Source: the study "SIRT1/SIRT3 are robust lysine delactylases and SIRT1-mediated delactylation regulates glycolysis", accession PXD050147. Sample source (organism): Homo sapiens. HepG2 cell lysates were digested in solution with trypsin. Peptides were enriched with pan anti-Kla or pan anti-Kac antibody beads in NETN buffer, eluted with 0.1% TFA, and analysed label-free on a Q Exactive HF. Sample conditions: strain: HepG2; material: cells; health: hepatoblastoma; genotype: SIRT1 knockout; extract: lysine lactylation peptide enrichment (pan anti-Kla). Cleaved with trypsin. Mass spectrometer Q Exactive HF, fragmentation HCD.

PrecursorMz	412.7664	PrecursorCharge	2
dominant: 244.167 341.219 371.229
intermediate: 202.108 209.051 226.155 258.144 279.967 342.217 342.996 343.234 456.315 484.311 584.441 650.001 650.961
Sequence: K[Lactyl]GILPPK (0.90)
Modifications: lactylation on K1
Chemical formula: C39H69N9O10
Precursor mass error: +1.8 ppm
Bond coverage: 4 of 6
Residues whose order the peaks leave open: K1-G2, P6-K7
Peak identities: 244.167 -> y_2, 341.219 -> y_3, 258.144 -> b_2, 371.229 -> b_3, 484.311 -> b_4, 226.155 -> y_2-18, 343.234 -> a_3, 456.315 -> a_4